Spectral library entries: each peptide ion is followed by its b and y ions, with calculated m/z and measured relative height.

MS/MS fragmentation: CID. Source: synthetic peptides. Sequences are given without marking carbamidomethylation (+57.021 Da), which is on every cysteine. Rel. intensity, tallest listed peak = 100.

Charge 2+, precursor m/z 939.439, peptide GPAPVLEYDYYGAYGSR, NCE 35
1723.796; 2 "y15"
1703.759; 1 "b16"
1652.759; 8 "y14"
1616.727; 1 "b15"
1559.705; 2 "b14"
1555.706; 2 "y13"
1456.638; 22 "y12"
1396.642; 3 "b13"
1343.554; 32 "y11"
1325.605; 3 "b12"
1268.583; 6 "b11"
1214.511; 43 "y10"
1105.520; 4 "b10"
1051.448; 24 "y9"
942.457; 1 "b9"
910.928; 1 "y16++"
862.402; 8 "y15++"
827.430; 100 "b8"
826.883; 100 "y14++"
778.357; 1 "y13++"
773.358; 17 "y7"
728.823; 1 "y12++"
672.281; 1 "y11++"
664.366; 8 "b7"
610.294; 21 "y6"
607.759; 1 "y10++"
553.273; 4 "y5"
535.324; 8 "b6"
526.228; 1 "y9++"
482.236; 10 "y4"
468.714; 1 "y8++"
422.240; 5 "b5"
323.171; 1 "b4"
319.172; 4 "y3"
262.151; 1 "y2"

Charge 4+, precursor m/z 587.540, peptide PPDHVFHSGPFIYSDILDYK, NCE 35
1129.578; 1 "y9"
1071.501; 1 "b10"
1019.507; 1 "y17++"
1019.489; 1 "b18++"
1016.494; 8 "y8"
974.448; 1 "b9"
961.975; 1 "b17++"
950.978; 1 "y16++"
917.426; 1 "b8"
905.433; 11 "b16++"
901.443; 1 "y15++"
853.430; 24 "y7"
848.891; 35 "b15++"
830.394; 1 "b7"
827.909; 1 "y14++"
791.378; 2 "b14++"
766.398; 15 "y6"
759.380; 1 "y13++"
747.862; 25 "b13++"
718.349; 1 "y18+++"
693.336; 1 "b6"
687.353; 1 "y11++"
680.007; 10 "y17+++"
679.995; 10 "b18+++"
666.330; 100 "b12++"
651.371; 9 "y5"
641.653; 1 "b17+++"
638.827; 1 "y10++"
609.788; 36 "b11++"
603.958; 1 "b16+++"
566.263; 13 "b15+++"
565.292; 2 "y9++"
546.267; 1 "b5"
538.287; 30 "y4"
536.254; 2 "b10++"
527.921; 22 "b14+++"
508.750; 29 "y8++"
498.910; 13 "b13+++"
459.217; 1 "b8++"
447.199; 1 "b4"
444.556; 9 "b12+++"
427.219; 11 "y7++"
425.203; 13 "y3"
406.861; 2 "b11+++"
383.703; 1 "y6++"
357.838; 1 "b10+++"
347.171; 1 "b6++"
326.189; 2 "y5++"
310.176; 13 "y2"
310.140; 13 "b3"
306.480; 1 "b8+++"
277.470; 1 "b7+++"
269.647; 1 "y4++"
224.103; 1 "b4++"
213.105; 1 "y3++"

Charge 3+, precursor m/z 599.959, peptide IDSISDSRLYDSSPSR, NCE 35
1439.665; 1 "b13"
1352.633; 1 "b12"
1265.601; 1 "b11"
1150.574; 1 "b10"
1080.543; 1 "y9"
987.511; 2 "b9"
924.442; 2 "y8"
874.427; 2 "b8"
842.892; 25 "y15++"
812.378; 3 "b15++"
811.358; 6 "y7"
785.379; 97 "y14++"
768.862; 1 "b14++"
741.863; 14 "y13++"
720.336; 4 "b13++"
718.325; 1 "b7"
685.321; 100 "y12++"
676.820; 5 "b12++"
648.295; 13 "y6"
641.805; 7 "y11++"
633.304; 4 "b11++"
631.293; 2 "b6"
584.291; 18 "y10++"
575.791; 4 "b10++"
540.775; 2 "y9++"
533.268; 12 "y5"
516.266; 1 "b5"
494.259; 4 "b9++"
462.725; 1 "y8++"
446.236; 3 "y4"
437.717; 2 "b8++"
429.234; 3 "b4"
406.183; 1 "y7++"
359.204; 6 "y3"
324.651; 1 "y6++"
316.150; 4 "b3"
267.138; 1 "y5++"
262.151; 1 "y2"
229.118; 9 "b2"
223.622; 1 "y4++"
180.106; 1 "y3++"
175.119; 1 "y1"

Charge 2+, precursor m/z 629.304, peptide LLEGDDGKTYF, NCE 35
1144.516; 4 "y10"
1092.521; 43 "b10"
1031.432; 100 "y9"
929.457; 33 "b9"
902.389; 59 "y8"
845.368; 12 "y7"
828.410; 14 "b8"
730.341; 20 "y6"
700.315; 3 "b7"
643.293; 8 "b6"
615.314; 21 "y5"
572.761; 14 "y10++"
558.292; 5 "y4"
546.764; 37 "b10++"
528.266; 15 "b5"
516.219; 27 "y9++"
465.232; 3 "b9++"
451.698; 2 "y8++"
430.197; 5 "y3"
423.187; 1 "y7++"
413.239; 3 "b4"
356.218; 11 "b3"
329.150; 20 "y2"
308.160; 1 "y5++"
227.175; 30 "b2"

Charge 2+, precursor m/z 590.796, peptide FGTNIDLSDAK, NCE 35
1034.479; 5 "b10"
1033.516; 9 "y10"
976.495; 12 "y9"
963.442; 17 "b9"
875.447; 21 "y8"
848.415; 2 "b8"
761.404; 33 "y7"
761.383; 33 "b7"
648.320; 100 "y6"
648.299; 100 "b6"
533.293; 36 "y5"
533.272; 36 "b5"
517.262; 4 "y10++"
488.751; 21 "y9++"
438.227; 1 "y8++"
420.209; 20 "y4"
420.188; 20 "b4"
381.206; 1 "y7++"
333.177; 5 "y3"
306.145; 5 "b3"
267.150; 1 "y5++"
218.150; 13 "y2"
205.097; 4 "b2"

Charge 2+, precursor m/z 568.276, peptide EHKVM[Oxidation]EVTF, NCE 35
1006.503; 1 "y8"
970.466; 6 "b8"
869.444; 72 "y7"
869.419; 72 "b7"
770.350; 7 "b6"
741.349; 5 "y6"
642.280; 9 "y5"
641.308; 8 "b5"
503.755; 21 "y8++"
495.245; 13 "y4"
494.272; 19 "b4"
485.737; 91 "b8++"
435.225; 22 "y7++"
435.213; 22 "b7++"
395.204; 7 "b3"
385.679; 2 "b6++"
366.202; 6 "y3"
267.134; 100 "y2"
267.109; 100 "b2"
166.086; 10 "y1"

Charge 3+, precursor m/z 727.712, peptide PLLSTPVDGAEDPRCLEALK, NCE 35
1473.700; 1 "y13"
1358.673; 2 "y12"
1230.615; 1 "y10"
1195.584; 20 "b12"
1101.572; 1 "y9"
1080.557; 1 "b11"
1042.538; 9 "y19++"
1018.012; 2 "b19++"
986.545; 100 "y8"
961.470; 2 "b18++"
951.515; 1 "b10"
929.454; 58 "y17++"
925.951; 2 "b17++"
889.492; 1 "y7"
885.938; 21 "y16++"
880.477; 1 "b9"
861.430; 2 "b16++"
835.414; 69 "y15++"
823.456; 5 "b8"
737.354; 1 "y13++"
733.391; 1 "y6"
708.429; 1 "b7"
679.840; 13 "y12++"
651.330; 3 "y11++"
615.811; 2 "y10++"
609.361; 1 "b6"
573.361; 1 "y5"
551.290; 2 "y9++"
512.308; 4 "b5"
493.776; 58 "y8++"
460.277; 1 "y4"
445.250; 1 "y7++"
411.260; 3 "b4"
367.199; 1 "y6++"
331.234; 2 "y3"
324.228; 7 "b3"
287.184; 1 "y5++"
260.197; 1 "y2"
211.144; 4 "b2"

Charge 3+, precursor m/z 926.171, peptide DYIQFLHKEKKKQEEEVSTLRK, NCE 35
1860.055; 1 "y15"
1815.975; 1 "b14"
1731.960; 3 "y14"
1686.933; 1 "b13"
1602.917; 4 "y13"
1558.874; 3 "b12"
1474.822; 9 "y12"
1430.779; 20 "b11"
1346.727; 28 "y11"
1315.700; 7 "b21++"
1302.684; 18 "b10"
1249.708; 14 "y20++"
1237.650; 13 "b20++"
1218.632; 56 "y10"
1193.166; 42 "y19++"
1181.108; 5 "b19++"
1174.589; 18 "b9"
1130.584; 38 "b18++"
1129.137; 90 "y18++"
1090.574; 60 "y9"
1087.068; 42 "b17++"
1055.603; 72 "y17++"
1045.547; 20 "b8"
1037.534; 37 "b16++"
999.061; 100 "y16++"
973.013; 39 "b15++"
961.531; 40 "y8"
930.531; 11 "y15++"
917.452; 10 "b7"
908.491; 49 "b14++"
866.484; 40 "y14++"
843.970; 26 "b13++"
832.489; 35 "y7"
801.962; 49 "y13++"
780.393; 83 "b6"
779.941; 83 "b12++"
737.915; 46 "y12++"
715.893; 37 "b11++"
703.446; 28 "y6"
673.867; 40 "y11++"
667.309; 16 "b5"
651.846; 13 "b10++"
609.820; 12 "y10++"
604.378; 25 "y5"
545.791; 1 "y9++"
523.277; 3 "b8++"
520.240; 6 "b4"
517.346; 6 "y4"
481.269; 2 "y8++"
459.229; 1 "b7++"
416.298; 3 "y3"
392.182; 8 "b3"
352.227; 1 "y6++"
303.214; 1 "y2"
302.692; 1 "y5++"
279.098; 9 "b2"
259.176; 1 "y4++"

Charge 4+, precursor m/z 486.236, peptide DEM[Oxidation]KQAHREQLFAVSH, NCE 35
1269.564; 1 "b10"
1141.505; 1 "b9"
1086.569; 1 "y9"
1012.463; 1 "b8"
930.468; 1 "y8"
856.362; 1 "b7"
850.415; 20 "b14++"
849.431; 1 "y14++"
801.425; 40 "y7"
800.880; 40 "b13++"
765.362; 23 "b12++"
719.303; 2 "b6"
711.865; 3 "y12++"
691.828; 59 "b11++"
673.367; 6 "y6"
648.266; 12 "b5"
647.836; 5 "y11++"
635.286; 59 "b10++"
612.318; 20 "y10++"
609.637; 5 "y15+++"
596.290; 20 "b15+++"
571.256; 6 "b9++"
567.279; 100 "b14+++"
560.283; 48 "y5"
543.788; 8 "y9++"
534.256; 14 "b13+++"
520.207; 3 "b4"
517.611; 9 "y13+++"
506.735; 2 "b8++"
474.913; 21 "y12+++"
461.554; 71 "b11+++"
432.227; 10 "y11+++"
428.685; 13 "b7++"
413.214; 75 "y4"
408.548; 17 "y10+++"
401.216; 2 "y7++"
392.112; 5 "b3"
381.173; 4 "b9+++"
360.155; 2 "b6++"
342.177; 19 "y3"
338.159; 2 "b8+++"
337.187; 2 "y6++"
324.637; 3 "b5++"
286.125; 1 "b7+++"
280.645; 11 "y5++"
260.607; 1 "b4++"
245.077; 10 "b2"
243.109; 24 "y2"
207.111; 3 "y4++"
156.077; 22 "y1"

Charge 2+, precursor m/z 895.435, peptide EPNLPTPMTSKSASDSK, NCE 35
1660.821; 2 "y16"
1643.758; 4 "b16"
1563.768; 2 "y15"
1556.726; 25 "b15"
1449.725; 3 "y14"
1441.699; 2 "b14"
1354.667; 14 "b13"
1336.641; 100 "y13"
1239.589; 9 "y12"
1196.598; 4 "b11"
1138.541; 52 "y11"
1068.503; 3 "b10"
1041.488; 3 "y10"
981.471; 1 "b9"
910.448; 6 "y9"
880.423; 6 "b8"
830.914; 94 "y16++"
822.383; 9 "b16++"
809.400; 12 "y8"
782.388; 16 "y15++"
778.867; 6 "b15++"
749.383; 5 "b7"
725.366; 20 "y14++"
722.368; 6 "y7"
721.353; 2 "b14++"
677.837; 19 "b13++"
668.824; 30 "y13++"
652.330; 4 "b6"
620.298; 1 "y12++"
594.273; 17 "y6"
569.774; 4 "y11++"
551.282; 2 "b5"
521.248; 2 "y10++"
507.241; 7 "y5"
455.727; 1 "y9++"
454.230; 7 "b4"
436.204; 24 "y4"
405.204; 5 "y8++"
349.172; 1 "y3"
341.146; 2 "b3"

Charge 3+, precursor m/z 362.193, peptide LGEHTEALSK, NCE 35
938.458; 1 "b9"
851.426; 1 "b8"
785.415; 1 "y7"
738.342; 1 "b7"
667.305; 1 "b6"
648.356; 2 "y6"
547.309; 2 "y5"
538.262; 1 "b5"
486.243; 100 "y9++"
457.733; 16 "y8++"
437.214; 3 "b4"
426.217; 1 "b8++"
418.266; 6 "y4"
369.674; 1 "b7++"
347.229; 5 "y3"
324.682; 5 "y6++"
300.155; 1 "b3"
274.158; 1 "y5++"
234.145; 2 "y2"
219.111; 1 "b4++"
174.118; 1 "y3++"
171.113; 4 "b2"
147.113; 1 "y1"
117.576; 1 "y2++"

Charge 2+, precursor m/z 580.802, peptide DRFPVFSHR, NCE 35
986.484; 12 "b8"
889.468; 11 "y7"
849.425; 2 "b7"
762.393; 2 "b6"
742.399; 12 "y6"
645.347; 1 "y5"
615.325; 1 "b5"
546.278; 3 "y4"
523.288; 100 "y8++"
516.257; 1 "b4"
493.746; 4 "b8++"
445.238; 2 "y7++"
425.216; 1 "b7++"
419.204; 2 "b3"
399.210; 2 "y3"
371.703; 2 "y6++"
323.177; 1 "y5++"
312.178; 1 "y2"
308.166; 1 "b5++"
272.135; 5 "b2"
258.632; 1 "b4++"
175.119; 4 "y1"

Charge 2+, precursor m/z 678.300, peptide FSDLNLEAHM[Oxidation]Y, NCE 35
1208.525; 6 "y10"
1174.520; 2 "b10"
1121.493; 30 "y9"
1027.484; 10 "b9"
1006.466; 18 "y8"
893.382; 88 "y7"
890.425; 11 "b8"
819.388; 16 "b7"
779.339; 64 "y6"
690.346; 17 "b6"
666.255; 100 "y5"
604.766; 5 "y10++"
587.763; 24 "b10++"
577.262; 21 "b5"
561.250; 11 "y9++"
537.213; 69 "y4"
514.246; 10 "b9++"
503.737; 2 "y8++"
466.175; 44 "y3"
463.219; 15 "b4"
447.195; 3 "y7++"
390.173; 1 "y6++"
350.135; 36 "b3"
329.117; 15 "y2"
235.108; 8 "b2"

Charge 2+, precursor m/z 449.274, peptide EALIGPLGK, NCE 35
768.498; 1 "y8"
751.435; 1 "b8"
697.461; 5 "y7"
694.413; 1 "b7"
584.377; 14 "y6"
581.329; 1 "b6"
484.277; 1 "b5"
471.293; 100 "y5"
427.255; 6 "b4"
414.271; 5 "y4"
349.234; 5 "y7++"
317.218; 1 "y3"
314.171; 4 "b3"
292.692; 1 "y6++"
204.134; 3 "y2"
201.087; 2 "b2"
147.113; 1 "y1"